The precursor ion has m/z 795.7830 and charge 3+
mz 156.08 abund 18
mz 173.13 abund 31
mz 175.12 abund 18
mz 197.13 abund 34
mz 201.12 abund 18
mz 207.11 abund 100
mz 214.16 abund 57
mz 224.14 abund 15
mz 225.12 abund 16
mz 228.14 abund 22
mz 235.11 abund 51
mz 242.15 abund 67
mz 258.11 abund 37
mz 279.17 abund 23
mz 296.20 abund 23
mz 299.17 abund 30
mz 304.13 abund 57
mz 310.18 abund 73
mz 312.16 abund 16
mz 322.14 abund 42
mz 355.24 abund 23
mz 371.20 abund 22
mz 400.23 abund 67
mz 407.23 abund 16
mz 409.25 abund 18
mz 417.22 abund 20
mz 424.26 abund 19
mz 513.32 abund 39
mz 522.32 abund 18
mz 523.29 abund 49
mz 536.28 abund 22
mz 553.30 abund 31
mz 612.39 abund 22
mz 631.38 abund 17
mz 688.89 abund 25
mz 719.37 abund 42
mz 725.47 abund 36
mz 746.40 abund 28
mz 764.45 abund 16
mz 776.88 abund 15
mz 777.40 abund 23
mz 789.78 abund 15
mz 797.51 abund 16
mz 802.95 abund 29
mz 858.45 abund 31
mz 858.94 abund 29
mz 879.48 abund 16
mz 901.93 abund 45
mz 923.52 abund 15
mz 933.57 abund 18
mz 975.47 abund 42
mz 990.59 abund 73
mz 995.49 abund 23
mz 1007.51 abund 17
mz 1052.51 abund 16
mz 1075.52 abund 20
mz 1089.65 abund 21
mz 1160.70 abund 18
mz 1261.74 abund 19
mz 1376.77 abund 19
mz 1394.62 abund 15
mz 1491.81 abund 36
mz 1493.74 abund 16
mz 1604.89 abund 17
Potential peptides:
#1 QLINALQIN(+0.98)N(+0.98)TAVGHALVLPAGR - 98%
Mods: deamidation on N9 and deamidation on N10
Theoretical neutral mass: 2384.3176 Da
Error: +4.0 ppm
Matched intensity: 45%
Cleavages seen: 16 of 22
Protein match: Collagen alpha-3(VI) chain (COL6A3, P12111)
Residues: 2550-2572
Taxon: Homo sapiens
Precursor neutral mass: 2384.327 Da
Ion assignments:
y10: 990.59
y4: 400.23
b2: 242.15
a2: 214.16
b5-NH3: 523.29
y5: 513.32
y15: 1491.81
y7: 725.47
y17-NH3++: 858.45
int. INA: 299.17
y16++: 802.95
y15++: 746.40
y14++: 688.89
b3: 355.24
int. IN: 228.14
y6: 612.39
y11: 1089.65
y13: 1261.74
y14: 1376.77
y9: 933.57
y12: 1160.70
y1: 175.12
y16: 1604.89
y13++: 631.38
b2-NH3: 225.12
parent-H2O+++: 789.78
y18++: 923.52
b2-H2O: 224.14

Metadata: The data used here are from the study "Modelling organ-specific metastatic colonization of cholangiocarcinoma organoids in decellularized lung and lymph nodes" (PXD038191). The sample under study is from Homo sapiens. Digest: trypsin. MS/MS on Orbitrap Fusion Lumos, fragmentation by HCD.